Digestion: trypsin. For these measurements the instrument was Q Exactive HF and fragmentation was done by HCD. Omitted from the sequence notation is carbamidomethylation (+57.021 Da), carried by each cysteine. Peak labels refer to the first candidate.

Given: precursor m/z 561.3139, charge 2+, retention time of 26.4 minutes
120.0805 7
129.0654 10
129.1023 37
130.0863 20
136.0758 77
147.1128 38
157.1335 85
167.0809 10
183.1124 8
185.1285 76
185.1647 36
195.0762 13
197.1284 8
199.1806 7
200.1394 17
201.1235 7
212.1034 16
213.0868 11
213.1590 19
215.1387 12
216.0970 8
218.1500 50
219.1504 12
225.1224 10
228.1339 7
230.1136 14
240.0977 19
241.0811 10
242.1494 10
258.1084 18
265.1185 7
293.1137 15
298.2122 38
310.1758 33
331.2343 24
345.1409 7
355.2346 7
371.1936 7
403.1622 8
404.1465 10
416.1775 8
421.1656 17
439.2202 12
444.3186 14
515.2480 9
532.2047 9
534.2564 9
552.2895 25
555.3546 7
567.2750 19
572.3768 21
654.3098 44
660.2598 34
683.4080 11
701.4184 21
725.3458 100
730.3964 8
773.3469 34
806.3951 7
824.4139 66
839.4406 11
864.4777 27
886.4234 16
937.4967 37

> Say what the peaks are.
int GA 129.0654 | y1-H2O 129.1023 | y1-NH3 130.0863 | Y immonium 136.0758 | y1 147.1128 | a2 157.1335 | b2 185.1285 | int IV-CO 185.1647 | int IV 213.1590 | int ASG 216.0970 | int GAE-H2O 240.0977 | int GAE 258.1084 | int EY-CO 265.1185 | int EY 293.1137 | b3 298.2122 | y2 310.1758 | int SGAE 345.1409 | y3 439.2202 | b6 555.3546 | y5 567.2750 | y6 654.3098 | b8 683.4080 | y7 725.3458 | y8 824.4139 | y9 937.4967

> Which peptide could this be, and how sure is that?
AIIVASGAEYK
Confidence in the match: firm
Other possibilities: none

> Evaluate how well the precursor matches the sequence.
With a calculated m/z of 561.3137, the error comes to +0.4 ppm.

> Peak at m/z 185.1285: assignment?
The peak at m/z 185.1285 is the ion b2, which here means the first 2 residues (AI), charge 1+.

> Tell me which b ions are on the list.
b2, b3, b6 and b8.